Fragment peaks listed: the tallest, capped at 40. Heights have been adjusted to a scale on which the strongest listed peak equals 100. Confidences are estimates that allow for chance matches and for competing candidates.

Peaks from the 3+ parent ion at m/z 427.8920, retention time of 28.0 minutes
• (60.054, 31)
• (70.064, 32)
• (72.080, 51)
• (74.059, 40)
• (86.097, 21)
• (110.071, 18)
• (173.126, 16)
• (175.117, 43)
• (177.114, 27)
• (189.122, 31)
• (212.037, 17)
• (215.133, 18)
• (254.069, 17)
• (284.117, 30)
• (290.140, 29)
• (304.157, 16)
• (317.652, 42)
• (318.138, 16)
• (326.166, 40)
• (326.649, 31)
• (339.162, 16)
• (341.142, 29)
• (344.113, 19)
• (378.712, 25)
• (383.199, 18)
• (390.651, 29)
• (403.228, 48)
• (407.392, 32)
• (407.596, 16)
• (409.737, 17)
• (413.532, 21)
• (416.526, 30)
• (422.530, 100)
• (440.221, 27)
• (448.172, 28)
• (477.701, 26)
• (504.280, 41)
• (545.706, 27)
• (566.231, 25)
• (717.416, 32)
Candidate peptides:
- AGHANDIVTVER, probable, 90%
PTMs: none; Chemical formula: C53H88N18O19; Calculated mass: 1280.6473 Da; Mass error: +5.3 ppm; Matched intensity: 28%; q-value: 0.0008; From protein: DUF2110 family protein (HFX_1188, I3R3U1); Protein positions: 177-188; Neutral mass: 1280.654 Da
Fragment assignments: 72.080: imm. V; 74.059: imm. T; 86.097: imm. L/I; 110.071: imm. H; 175.117: y1; 304.157: y2; 403.228: y3; 440.221: b9^2; 504.280: y4; 566.231: b6

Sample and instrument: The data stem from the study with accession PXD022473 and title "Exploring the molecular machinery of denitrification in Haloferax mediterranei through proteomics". Sample origin: Haloferax mediterranei ATCC 33500. The sample: strain: R-4 (ATCC 33500); material: membrane fraction (detergent micelles); genotype: wild type; treatment: anaerobic with 50 mM nitrate (denitrifying); time: 6 days anaerobic incubation; medium: 20% salt water with 0.5% yeast extract; extract: Triton X-100 solubilised membrane proteins; method: reversed-phase peptide LC, positive ESI QTOF, Auto MS/MS. For digestion, trypsin was used. Dissociation method: CID.